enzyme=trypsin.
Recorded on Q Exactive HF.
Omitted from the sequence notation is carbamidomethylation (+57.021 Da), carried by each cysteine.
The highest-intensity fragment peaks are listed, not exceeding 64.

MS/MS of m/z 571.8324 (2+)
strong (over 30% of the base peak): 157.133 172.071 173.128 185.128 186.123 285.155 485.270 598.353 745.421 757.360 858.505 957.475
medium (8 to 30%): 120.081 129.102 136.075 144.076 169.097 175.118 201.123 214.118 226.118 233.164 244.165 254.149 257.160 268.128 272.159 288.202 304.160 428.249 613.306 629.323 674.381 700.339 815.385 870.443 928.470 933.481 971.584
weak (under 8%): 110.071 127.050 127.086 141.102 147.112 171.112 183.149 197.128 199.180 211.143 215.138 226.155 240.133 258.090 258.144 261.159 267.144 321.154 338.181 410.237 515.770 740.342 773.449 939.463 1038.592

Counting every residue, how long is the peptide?
A total of 11 residues.

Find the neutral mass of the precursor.
1141.650 Da, which is the difference m/z − 1.00728 multiplied by 2.

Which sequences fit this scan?
NGIIFIGPSPK
Confidence: high
Other contenders: none

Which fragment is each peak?
120.08 is immonium F; 129.10 is y1-H2O; 144.08 is a2; 147.11 is y1; 172.07 is b2; 226.16 is y2-H2O; 244.17 is y2; 257.16 is a3; 267.14 is b3-H2O; 268.13 is b3-NH3; 285.16 is b3; 410.24 is y4-H2O; 428.25 is y4; 485.27 is y5; 598.35 is y6; 745.42 is y7; 858.51 is y8; 971.58 is y9
Looks chimeric with: AISLGSFQYR, 2+, precursor 571.30. Ions: 175.12 is y1; 185.13 is b2; 272.16 is b3; 338.18 is y2; 613.31 is y4; 700.34 is y5; 757.36 is y6; 870.44 is y7; 957.48 is y8